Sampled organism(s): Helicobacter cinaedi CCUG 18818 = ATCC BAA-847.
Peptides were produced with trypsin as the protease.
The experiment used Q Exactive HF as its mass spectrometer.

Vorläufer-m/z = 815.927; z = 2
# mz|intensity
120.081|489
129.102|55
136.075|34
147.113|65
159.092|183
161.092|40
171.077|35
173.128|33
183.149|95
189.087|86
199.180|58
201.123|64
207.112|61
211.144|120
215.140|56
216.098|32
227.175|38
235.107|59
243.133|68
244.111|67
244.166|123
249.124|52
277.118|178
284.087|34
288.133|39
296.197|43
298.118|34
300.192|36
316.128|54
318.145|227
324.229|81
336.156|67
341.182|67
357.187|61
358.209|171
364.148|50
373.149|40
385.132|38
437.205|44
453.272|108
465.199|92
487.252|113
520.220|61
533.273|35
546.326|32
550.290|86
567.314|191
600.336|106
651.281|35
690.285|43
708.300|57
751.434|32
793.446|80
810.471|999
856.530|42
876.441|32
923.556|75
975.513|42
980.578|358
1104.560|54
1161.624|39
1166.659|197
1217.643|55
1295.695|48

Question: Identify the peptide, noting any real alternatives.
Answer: TSFEWGIPLLENPK
How sure: 99%

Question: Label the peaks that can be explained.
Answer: Imm-F at 120.081, y1-18 at 129.102, y1 at 147.113, Imm-W at 159.092, a2 at 161.092, b2-18 at 171.077, int(IP-28) at 183.149, b2 at 189.087, int(LL-28) at 199.180, int(SF-28) at 207.112, int(IP) at 211.144, int(LE-28) at 215.140, int(LL) at 227.175, int(SF) at 235.107, int(LE) at 243.133, y2 at 244.166, int(FE-28) at 249.124, int(FE) at 277.118, int(EW-28) at 288.133, int(EW-18) at 298.118, int(EW) at 316.128, b3-18 at 318.145, int(IPL) at 324.229, b3 at 336.156, y3-17 at 341.182, y3 at 358.209, int(SFE) at 364.148, int(EWG) at 373.149, a4 at 437.205, y8-18^2 at 453.272, b4 at 465.199, y4 at 487.252, int(FEWG) at 520.220, int(PLLEN) at 567.314, y5 at 600.336, b5 at 651.281, b6-18 at 690.285, b6 at 708.300, y7-17 at 793.446, y7 at 810.471, y8 at 923.556, y9 at 980.578, y10 at 1166.659, y11 at 1295.695

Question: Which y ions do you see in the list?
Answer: y1, y2, y3, y4, y5, y7, y8, y9, y10 and y11.

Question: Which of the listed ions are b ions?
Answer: b2, b3, b4, b5 and b6.

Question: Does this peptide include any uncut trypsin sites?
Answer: Count: 0.